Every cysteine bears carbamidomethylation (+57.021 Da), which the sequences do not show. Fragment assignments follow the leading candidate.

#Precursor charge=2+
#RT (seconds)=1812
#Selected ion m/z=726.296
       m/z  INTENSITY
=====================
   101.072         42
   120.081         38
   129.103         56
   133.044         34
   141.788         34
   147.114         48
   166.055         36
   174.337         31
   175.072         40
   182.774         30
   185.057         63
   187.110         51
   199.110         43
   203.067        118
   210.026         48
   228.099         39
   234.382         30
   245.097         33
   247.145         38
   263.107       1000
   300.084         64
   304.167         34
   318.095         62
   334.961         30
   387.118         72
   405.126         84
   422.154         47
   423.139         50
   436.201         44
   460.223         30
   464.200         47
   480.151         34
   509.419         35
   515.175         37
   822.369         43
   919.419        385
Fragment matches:
Q immonium	101.072
y1-H2O	129.103
y1	147.114
a2	175.072
b2-H2O	185.057
b2	203.067
b3-H2O	300.084
b3	318.095
b4-H2O	387.118
b4	405.126
b5-H2O	515.175
y8	822.369
y9	919.419
Candidates, best first:
* DSDSQPGGVDDMTK [probable, 90%]
Theoretical neutral mass: 1450.5882 Da; Matched intensity: 38%; Bonds covered: 6 of 13; Source protein: Uncharacterized protein (AXG93_4225s1010, A0A176WRP2); Residues the ladder does not order: D1-S2, G7-T13

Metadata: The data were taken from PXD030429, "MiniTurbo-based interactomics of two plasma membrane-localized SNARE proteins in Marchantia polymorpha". Species: Marchantia polymorpha. The sample was digested using trypsin. Fragmentation by HCD; spectra measured on Q Exactive.